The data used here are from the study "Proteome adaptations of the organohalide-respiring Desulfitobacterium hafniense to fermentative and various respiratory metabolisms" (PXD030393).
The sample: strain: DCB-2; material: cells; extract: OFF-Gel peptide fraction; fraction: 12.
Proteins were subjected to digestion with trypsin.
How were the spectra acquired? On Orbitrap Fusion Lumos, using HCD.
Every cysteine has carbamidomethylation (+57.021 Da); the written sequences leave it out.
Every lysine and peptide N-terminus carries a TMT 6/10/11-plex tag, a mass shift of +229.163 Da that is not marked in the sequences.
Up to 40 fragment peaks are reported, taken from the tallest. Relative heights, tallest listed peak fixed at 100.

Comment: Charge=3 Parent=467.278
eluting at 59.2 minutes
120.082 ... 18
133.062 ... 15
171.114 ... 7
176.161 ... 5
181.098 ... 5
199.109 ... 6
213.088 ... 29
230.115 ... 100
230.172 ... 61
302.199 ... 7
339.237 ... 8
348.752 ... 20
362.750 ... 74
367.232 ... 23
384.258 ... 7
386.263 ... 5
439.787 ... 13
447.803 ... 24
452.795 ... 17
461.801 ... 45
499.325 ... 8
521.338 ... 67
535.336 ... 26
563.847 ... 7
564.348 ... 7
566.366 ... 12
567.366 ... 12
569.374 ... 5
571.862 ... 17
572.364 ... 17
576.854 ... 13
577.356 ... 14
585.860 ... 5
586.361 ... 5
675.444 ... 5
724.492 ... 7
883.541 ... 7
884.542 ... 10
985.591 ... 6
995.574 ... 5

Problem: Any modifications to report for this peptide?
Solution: Negative.

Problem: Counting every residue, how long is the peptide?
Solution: A total of 8 residues.

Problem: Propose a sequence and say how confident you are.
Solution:
1. HKPTFTPN, probability 0.99

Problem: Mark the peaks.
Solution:
* 120.08 = imm. F
* 133.06 = y1
* 171.11 = internal-PT-CO
* 181.10 = internal-PT-H2O
* 199.11 = internal-PT
* 213.09 = y2-NH3
* 230.12 = y2
* 230.17 = cleaved tag
* 339.24 = a1
* 362.75 = b2++
* 367.23 = b1
* 452.80 = b4-H2O++
* 461.80 = b4++
* 535.34 = b5++
* 576.85 = b6-H2O++
* 577.36 = b6-H2O++ 13C
* 585.86 = b6++
* 586.36 = b6++ 13C
* 724.49 = b2

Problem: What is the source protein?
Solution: Large ribosomal subunit protein uL13 (rplM, B8FW04), residues 40 to 47.

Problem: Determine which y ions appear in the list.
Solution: y1 and y2.

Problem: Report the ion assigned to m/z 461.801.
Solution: The signal at m/z 461.801 is annotated b4++: the first 4 residues (HKPT), charge 2+.